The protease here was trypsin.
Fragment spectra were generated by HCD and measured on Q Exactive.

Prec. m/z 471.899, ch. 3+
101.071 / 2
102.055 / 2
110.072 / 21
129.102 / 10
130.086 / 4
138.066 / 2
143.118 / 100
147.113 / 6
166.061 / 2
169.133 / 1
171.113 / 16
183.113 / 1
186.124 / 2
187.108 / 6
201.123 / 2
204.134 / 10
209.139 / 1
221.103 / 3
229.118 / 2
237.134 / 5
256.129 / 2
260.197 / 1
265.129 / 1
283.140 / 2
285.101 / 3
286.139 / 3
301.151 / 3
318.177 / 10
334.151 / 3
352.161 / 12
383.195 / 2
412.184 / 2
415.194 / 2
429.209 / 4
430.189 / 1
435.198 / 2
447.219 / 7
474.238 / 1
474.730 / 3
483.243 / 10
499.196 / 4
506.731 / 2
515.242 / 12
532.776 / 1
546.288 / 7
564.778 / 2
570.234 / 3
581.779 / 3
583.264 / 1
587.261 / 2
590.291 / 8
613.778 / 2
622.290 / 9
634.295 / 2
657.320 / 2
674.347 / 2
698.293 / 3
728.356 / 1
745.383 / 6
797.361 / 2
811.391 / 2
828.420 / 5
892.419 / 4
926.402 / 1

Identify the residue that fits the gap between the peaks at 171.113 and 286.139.
The gap equals 115.026 and corresponds to aspartate (D), which has a residue mass of 115.027.

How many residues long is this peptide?
13 residues in total.

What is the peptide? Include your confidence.
GLDVHM[Oxidation]AQVENGK
Confidence: 0.99
Alternative assignments: none found

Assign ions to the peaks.
y1 147.113, y2 204.134, y3 318.177, y4 447.219, y5 546.288, y6 674.347, y7 745.383, y8 892.419, y9^2 515.242, y10^2 564.778, y11^2 622.290, y11^3 415.194, b2 171.113, b3 286.139, b12^2 634.295, y1-H2O 129.102, y1-NH3 130.086, y2-H2O 186.124, y2-NH3 187.108, y3-NH3 301.151, y4-H2O 429.209, y4-NH3 430.189, y6-NH3 657.320, y7-NH3 728.356, y8-CH4SO 828.420, y9-CH4SO^2 483.243, y9-NH3^2 506.731, y10-CH4SO^2 532.776, y11-CH4SO^2 590.291, y11-NH3^2 613.778, a2 143.118, int LD-CO 201.123, int VH-CO 209.139, int LD 229.118, int VH 237.134, int HM[Oxidation] 285.101, int DVH 352.161, int DVHM[Oxidation] 499.196, immonium Q 101.071, immonium E 102.055, immonium H 110.072